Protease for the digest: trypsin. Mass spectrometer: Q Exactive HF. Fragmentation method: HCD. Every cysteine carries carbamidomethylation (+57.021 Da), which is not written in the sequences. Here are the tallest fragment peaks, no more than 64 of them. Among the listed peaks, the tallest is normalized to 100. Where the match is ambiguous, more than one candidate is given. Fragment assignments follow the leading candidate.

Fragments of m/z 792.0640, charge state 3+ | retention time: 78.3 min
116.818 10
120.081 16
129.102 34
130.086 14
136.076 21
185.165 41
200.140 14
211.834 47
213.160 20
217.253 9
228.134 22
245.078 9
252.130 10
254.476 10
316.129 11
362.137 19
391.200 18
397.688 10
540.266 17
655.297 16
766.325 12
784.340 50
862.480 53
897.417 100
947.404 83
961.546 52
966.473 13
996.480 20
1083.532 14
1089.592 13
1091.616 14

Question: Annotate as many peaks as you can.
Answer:
129.102 → y1-18
130.086 → y1-17
136.076 → Y immonium
185.165 → a2
200.140 → internal-LN-28
213.160 → b2
228.134 → internal-LN
245.078 → internal-ED
540.266 → y4
655.297 → y5
766.325 → y6-18
784.340 → y6
862.480 → b8
897.417 → y7
961.546 → b9
996.480 → y8
1083.532 → y9
1089.592 → b10

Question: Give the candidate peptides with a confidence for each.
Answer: VLGLHLNDVQDSSVIEDEYTK - confident, 99%

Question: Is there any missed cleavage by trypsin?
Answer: Missed cleavages: none.

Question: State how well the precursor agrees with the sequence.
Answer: Calc. m/z 792.0639, error +0.1 ppm.

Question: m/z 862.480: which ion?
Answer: The peak at m/z 862.480 is assigned to b8, which represents the first 8 residues (VLGLHLND), charge 1+.

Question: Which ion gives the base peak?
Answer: The signal at m/z 897.417 corresponds to y7, namely the last 7 residues (IEDEYTK), charge 1+.